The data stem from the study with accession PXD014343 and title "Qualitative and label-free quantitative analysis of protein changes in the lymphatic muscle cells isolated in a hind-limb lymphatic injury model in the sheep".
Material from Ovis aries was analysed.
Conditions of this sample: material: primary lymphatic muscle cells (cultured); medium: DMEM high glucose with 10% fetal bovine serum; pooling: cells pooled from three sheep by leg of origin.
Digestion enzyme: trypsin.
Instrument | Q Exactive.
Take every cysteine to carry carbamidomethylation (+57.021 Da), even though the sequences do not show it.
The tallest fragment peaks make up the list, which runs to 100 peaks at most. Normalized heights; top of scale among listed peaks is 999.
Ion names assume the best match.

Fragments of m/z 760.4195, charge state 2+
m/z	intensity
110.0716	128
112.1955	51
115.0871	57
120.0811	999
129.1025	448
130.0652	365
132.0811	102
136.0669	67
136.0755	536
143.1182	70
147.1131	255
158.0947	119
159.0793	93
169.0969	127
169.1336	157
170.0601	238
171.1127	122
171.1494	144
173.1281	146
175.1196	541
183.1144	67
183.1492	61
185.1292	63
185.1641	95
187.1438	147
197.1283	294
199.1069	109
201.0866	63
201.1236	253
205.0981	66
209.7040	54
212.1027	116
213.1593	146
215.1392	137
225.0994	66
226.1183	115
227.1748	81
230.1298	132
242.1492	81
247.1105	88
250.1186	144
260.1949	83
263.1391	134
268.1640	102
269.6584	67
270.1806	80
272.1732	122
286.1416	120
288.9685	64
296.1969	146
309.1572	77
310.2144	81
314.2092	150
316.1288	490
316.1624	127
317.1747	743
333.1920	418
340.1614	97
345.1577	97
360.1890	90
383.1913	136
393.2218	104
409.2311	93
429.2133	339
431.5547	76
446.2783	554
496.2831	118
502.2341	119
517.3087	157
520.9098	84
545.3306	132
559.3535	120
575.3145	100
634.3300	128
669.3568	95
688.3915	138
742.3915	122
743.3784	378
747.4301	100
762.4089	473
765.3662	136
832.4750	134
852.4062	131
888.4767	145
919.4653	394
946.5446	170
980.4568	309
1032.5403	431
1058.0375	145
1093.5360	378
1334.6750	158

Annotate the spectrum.
- 175.1196: y(1)+ +R
- 393.2218: y(3)+ +AF
- 765.3662: y(6)+ +WAD
- 383.1913: y(6)++
- 852.4062: y(7)+ +S
- 980.4568: y(8)+ +Q
- 1093.5360: y(9)+ +I
- 213.1593: b(2)+ +VL
- 314.2092: b(3)+ +T
- 158.0947: y(1)-NH3+
- 296.1969: b(3)-H2O+
- 185.1641: a(2)+
- 345.1577: int. SWA
- 120.0811: imm(F)

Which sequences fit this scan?
VLTLIQSWADAFR (99%)

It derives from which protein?
Target of myb1 membrane trafficking protein (TOM1, A0AC11CT36), residues 117 to 129 (other genes whose proteins hold it: 1).

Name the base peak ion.
m/z 120.0811 represents imm(F), namely the immonium ion of phenylalanine.

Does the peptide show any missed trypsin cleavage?
None.

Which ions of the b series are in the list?
b2 and b3.